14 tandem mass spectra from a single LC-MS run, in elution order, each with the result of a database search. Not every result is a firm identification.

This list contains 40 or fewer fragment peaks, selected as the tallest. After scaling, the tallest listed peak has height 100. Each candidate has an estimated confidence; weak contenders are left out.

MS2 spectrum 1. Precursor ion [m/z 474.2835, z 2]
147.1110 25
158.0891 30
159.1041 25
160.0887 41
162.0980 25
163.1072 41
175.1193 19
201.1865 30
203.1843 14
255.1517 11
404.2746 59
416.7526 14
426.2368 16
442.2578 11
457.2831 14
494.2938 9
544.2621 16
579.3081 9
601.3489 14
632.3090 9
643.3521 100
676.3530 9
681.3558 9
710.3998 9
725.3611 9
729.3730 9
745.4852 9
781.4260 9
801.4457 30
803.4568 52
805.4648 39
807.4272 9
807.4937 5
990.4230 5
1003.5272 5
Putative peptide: (+304.21)-VPSAGGR
Probability: 30%
Not ruled out: something else - 70%
Fragment matches: {"b1": 404.2746, "y1": 175.1193}

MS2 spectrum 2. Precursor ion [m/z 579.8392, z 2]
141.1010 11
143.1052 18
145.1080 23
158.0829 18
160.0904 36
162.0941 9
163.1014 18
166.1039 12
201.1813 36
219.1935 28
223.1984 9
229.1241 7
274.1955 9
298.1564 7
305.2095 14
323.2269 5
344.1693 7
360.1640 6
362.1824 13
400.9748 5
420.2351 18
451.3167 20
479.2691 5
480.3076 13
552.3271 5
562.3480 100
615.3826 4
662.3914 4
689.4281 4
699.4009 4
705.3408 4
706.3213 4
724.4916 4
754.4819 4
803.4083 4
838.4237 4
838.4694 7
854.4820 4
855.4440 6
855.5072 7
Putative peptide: no peptide assigned

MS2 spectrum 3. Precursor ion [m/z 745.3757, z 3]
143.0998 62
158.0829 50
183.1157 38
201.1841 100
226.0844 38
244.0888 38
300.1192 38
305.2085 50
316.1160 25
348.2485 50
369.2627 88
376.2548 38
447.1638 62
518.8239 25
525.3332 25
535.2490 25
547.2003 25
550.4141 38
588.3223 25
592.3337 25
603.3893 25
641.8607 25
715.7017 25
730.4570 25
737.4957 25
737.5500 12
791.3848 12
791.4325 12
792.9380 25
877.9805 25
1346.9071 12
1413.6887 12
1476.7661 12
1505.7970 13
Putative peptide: (+304.21)-K(+304.21)PDSM(+15.99)VTNSSTENEA
Probability: 65%
Not ruled out: something else - 35%
Fragment matches: {"b1(2+)": 369.2627, "internal PDS": 300.1192, "y3-17": 316.1160, "b4(2+)": 518.8239, "b5(2+)": 592.3337, "b6(2+)": 641.8607, "b9(2+)": 792.9380, "b11-18(2+)": 877.9805}

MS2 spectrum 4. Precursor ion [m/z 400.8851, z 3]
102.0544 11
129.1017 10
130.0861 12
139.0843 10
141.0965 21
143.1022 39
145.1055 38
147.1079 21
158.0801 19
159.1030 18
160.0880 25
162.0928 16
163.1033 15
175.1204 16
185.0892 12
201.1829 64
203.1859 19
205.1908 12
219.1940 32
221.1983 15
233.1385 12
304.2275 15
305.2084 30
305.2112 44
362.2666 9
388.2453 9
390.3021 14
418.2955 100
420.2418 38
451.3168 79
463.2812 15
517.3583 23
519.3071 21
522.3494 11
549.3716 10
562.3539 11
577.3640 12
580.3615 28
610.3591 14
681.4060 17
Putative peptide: no reliable match

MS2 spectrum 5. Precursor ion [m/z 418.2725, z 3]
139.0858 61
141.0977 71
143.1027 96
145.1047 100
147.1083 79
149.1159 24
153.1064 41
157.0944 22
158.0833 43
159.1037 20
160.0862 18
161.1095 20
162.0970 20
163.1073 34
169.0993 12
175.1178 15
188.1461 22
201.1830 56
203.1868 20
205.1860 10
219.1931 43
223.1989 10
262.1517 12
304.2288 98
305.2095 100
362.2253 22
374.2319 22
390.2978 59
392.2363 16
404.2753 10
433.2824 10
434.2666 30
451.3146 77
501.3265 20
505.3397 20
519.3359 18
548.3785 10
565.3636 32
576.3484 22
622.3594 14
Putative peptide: unknown

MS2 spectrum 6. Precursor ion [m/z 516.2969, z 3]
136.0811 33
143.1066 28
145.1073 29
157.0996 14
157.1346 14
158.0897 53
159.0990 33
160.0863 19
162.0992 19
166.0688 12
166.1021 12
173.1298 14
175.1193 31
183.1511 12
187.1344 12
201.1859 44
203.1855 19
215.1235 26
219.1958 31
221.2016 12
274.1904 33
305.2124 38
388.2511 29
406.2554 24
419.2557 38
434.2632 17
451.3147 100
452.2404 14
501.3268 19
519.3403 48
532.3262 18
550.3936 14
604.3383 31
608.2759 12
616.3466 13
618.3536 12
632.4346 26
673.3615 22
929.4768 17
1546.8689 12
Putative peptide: (+304.21)-TLLESC(+45.99)VK(+304.21)
Probability: 70%
Not ruled out: something else - 30%
Fragment matches: {"y1": 451.3147, "b2": 519.3403, "cleaved tag": 305.2124, "b3": 632.4346, "b1": 406.2554, "b2-18": 501.3268, "y2": 550.3936, "p": 1546.8689}

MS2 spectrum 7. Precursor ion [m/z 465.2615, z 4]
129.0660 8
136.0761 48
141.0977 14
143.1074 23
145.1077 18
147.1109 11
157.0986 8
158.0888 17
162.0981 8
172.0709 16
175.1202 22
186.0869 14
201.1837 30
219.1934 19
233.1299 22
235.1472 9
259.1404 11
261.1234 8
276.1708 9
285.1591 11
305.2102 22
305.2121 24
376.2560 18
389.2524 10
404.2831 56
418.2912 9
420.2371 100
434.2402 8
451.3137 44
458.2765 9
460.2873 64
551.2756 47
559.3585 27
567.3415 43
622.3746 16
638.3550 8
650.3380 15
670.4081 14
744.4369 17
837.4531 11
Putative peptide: unknown

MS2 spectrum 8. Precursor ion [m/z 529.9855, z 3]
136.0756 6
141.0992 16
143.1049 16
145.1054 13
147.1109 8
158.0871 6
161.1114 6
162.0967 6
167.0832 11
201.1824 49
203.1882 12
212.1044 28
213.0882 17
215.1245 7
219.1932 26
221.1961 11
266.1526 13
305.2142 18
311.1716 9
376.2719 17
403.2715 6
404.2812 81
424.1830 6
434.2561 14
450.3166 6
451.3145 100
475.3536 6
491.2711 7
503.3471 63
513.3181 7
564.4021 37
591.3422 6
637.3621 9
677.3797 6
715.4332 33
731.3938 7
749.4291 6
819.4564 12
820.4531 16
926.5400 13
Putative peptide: none found

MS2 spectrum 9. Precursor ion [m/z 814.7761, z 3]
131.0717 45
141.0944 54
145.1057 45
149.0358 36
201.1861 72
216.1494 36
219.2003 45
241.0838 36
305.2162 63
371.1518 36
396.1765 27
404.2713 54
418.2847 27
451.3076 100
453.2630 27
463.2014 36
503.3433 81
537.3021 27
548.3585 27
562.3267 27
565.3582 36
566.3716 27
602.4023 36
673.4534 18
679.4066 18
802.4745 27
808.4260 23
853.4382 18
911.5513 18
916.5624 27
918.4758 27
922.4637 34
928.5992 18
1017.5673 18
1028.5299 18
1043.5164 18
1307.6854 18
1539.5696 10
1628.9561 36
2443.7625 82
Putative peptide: none found

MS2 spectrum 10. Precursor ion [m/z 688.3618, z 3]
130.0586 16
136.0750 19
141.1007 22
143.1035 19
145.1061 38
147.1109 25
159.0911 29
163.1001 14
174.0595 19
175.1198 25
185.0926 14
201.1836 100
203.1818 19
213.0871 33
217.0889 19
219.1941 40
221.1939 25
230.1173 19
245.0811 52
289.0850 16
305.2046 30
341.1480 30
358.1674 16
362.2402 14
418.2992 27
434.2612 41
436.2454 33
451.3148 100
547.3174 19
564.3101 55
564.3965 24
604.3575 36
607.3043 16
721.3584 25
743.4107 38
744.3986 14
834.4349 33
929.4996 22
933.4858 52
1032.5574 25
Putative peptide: (+304.21)-ELGVGQMDWGNNLGLR
Probability: 65%
Not ruled out: something else - 35%
Fragment matches: {"b1": 434.2612, "y7": 743.4107, "b3": 604.3575, "immonium W": 159.0911, "y13-18(2+)": 721.3584, "y1": 175.1198, "y8": 929.4996}

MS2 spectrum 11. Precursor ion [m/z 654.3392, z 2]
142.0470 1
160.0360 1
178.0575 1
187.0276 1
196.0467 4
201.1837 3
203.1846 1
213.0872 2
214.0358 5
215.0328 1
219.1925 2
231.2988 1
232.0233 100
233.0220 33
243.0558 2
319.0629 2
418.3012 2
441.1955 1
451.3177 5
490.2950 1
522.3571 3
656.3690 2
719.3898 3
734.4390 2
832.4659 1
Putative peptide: none found

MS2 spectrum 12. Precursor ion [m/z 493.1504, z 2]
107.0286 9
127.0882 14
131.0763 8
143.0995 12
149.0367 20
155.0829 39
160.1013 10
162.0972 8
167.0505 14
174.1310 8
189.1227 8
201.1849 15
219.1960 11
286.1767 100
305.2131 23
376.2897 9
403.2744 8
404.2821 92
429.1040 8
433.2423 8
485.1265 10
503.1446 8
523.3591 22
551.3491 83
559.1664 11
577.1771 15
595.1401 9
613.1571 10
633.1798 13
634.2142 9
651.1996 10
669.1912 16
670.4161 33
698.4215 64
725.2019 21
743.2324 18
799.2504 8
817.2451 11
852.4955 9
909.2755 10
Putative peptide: no confident match

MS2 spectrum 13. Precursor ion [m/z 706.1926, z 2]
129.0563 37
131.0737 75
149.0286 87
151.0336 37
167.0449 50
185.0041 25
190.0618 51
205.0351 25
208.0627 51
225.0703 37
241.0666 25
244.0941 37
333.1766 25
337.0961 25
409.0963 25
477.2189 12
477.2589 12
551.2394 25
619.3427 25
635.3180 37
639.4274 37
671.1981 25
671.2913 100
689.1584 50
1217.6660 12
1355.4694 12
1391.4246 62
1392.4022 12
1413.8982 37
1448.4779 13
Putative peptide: no reliable match

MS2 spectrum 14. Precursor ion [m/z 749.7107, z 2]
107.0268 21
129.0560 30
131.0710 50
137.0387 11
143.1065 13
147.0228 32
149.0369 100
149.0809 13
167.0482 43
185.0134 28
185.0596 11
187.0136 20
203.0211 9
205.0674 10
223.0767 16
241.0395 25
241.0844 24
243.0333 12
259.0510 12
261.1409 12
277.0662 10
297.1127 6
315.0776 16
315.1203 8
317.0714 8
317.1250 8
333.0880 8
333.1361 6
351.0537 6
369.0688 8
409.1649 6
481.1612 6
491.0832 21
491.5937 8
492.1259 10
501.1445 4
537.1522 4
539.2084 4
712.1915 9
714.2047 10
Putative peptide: no confident match

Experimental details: The sample was taken from Homo sapiens. Sample details: strain: Calu-3; material: cells. Enzymatic digestion was performed using trypsin. The instrument was TripleTOF 5600.